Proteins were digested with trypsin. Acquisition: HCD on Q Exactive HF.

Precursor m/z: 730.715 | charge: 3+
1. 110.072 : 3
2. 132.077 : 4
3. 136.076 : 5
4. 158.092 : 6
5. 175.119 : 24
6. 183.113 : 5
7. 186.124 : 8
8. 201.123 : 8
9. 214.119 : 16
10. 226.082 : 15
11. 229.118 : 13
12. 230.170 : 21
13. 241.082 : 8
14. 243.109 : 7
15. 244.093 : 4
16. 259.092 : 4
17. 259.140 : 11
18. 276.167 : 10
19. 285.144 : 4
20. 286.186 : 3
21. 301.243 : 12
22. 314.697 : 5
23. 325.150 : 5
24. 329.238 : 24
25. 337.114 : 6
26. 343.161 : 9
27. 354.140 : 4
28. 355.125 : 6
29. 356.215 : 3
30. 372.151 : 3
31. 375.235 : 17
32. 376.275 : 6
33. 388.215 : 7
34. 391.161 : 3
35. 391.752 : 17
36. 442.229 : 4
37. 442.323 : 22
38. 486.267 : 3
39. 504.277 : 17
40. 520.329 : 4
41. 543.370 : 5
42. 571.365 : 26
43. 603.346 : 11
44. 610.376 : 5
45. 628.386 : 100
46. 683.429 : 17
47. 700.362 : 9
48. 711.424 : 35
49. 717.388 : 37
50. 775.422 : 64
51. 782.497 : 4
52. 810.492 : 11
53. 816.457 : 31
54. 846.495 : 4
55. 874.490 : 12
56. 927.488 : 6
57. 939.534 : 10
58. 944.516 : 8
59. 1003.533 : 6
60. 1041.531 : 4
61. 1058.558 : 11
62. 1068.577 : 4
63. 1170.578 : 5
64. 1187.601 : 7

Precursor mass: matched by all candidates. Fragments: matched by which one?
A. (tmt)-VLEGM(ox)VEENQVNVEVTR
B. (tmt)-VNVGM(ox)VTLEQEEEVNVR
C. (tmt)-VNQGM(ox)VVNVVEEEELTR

The answer is A.

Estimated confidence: firm, 99%
Peaks accounted for: [(628.386, "b4"), (775.422, "b5"), (717.388, "y6"), (711.424, "b5-64"), (816.457, "y7"), (571.365, "b3"), (175.119, "y1"), (329.238, "b1"), (442.323, "b2"), (230.170, "whole tag"), (375.235, "y3"), (504.277, "y4"), (214.119, "internal VN"), (226.082, "internal EN-18"), (229.118, "internal VE"), (301.243, "a1"), (874.490, "b6"), (603.346, "y5"), (1058.558, "y9"), (810.492, "b6-64"), (259.140, "y2-17"), (276.167, "y2"), (939.534, "b7-64"), (343.161, "internal NVE"), (700.362, "y6-17"), (944.516, "y8"), (241.082, "internal EE-18"), (201.123, "internal VT"), (186.124, "internal VN-28"), (1187.601, "y10"), (243.109, "internal NQ"), (927.488, "y8-17"), (1003.533, "b7"), (158.092, "y1-17"), (610.376, "b4-18"), (183.113, "internal VT-18"), (543.370, "a3"), (325.150, "internal NVE-18"), (1170.578, "y10-17"), (244.093, "internal EN"), (259.092, "internal EE"), (442.229, "internal VNVE"), (846.495, "a6"), (1041.531, "y9-17"), (354.140, "internal ENQ-18"), (1068.577, "b8-64"), (372.151, "internal ENQ"), (486.267, "y4-18")]